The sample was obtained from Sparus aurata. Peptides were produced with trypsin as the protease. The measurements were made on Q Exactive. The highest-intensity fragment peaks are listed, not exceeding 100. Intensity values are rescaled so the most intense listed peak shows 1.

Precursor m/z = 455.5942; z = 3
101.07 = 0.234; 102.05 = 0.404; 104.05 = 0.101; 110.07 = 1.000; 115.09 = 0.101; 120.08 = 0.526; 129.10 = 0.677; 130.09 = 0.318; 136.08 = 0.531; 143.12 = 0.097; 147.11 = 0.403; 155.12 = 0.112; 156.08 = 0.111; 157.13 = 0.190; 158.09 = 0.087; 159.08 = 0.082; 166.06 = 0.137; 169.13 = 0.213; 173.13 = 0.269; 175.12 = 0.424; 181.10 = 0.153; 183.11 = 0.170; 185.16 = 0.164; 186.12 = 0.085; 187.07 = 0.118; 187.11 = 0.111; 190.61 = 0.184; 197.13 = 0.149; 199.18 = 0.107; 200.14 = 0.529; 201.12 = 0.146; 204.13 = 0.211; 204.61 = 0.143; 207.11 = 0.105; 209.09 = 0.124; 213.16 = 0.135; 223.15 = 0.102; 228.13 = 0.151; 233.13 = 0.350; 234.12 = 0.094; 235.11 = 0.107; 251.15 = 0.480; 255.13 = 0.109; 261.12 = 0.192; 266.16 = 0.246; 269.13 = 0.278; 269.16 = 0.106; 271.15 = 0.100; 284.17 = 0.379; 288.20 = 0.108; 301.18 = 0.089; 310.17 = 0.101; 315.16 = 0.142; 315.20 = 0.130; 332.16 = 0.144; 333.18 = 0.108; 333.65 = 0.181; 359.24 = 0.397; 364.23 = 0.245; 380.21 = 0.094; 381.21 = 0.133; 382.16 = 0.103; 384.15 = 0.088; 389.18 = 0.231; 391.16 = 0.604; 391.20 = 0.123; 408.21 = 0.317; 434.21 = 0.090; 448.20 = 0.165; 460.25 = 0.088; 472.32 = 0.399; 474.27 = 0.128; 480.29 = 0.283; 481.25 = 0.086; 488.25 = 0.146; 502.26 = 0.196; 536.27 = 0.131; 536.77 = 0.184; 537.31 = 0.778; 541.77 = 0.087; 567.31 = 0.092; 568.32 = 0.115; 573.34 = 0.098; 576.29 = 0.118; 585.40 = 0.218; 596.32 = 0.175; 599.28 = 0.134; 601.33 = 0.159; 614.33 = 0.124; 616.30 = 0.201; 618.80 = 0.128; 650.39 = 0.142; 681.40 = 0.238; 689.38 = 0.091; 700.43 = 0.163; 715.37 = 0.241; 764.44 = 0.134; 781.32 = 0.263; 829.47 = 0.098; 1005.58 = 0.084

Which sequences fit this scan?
{"VPYAGINIGPVHK": "very high, 99%"}

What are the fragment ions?
ion	m/z
Imm-H	110.07
y1-H2O	129.10
y1-NH3	130.09
Imm-Y	136.08
y1	147.11
a2	169.13
b2	197.13
y2-H2O	266.16
y5^2	269.16
y2	284.17
internal PYA	332.16
internal PYAG	389.18
a5	460.25
y4	480.29
b5	488.25
internal PYAGI	502.26
y5	537.31
a6	573.34
b6	601.33
internal PYAGIN	616.30
y6	650.39
b7	715.37
y7	764.44
y10	1005.58

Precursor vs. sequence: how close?
The expected m/z is 455.5943, making the error -0.3 ppm.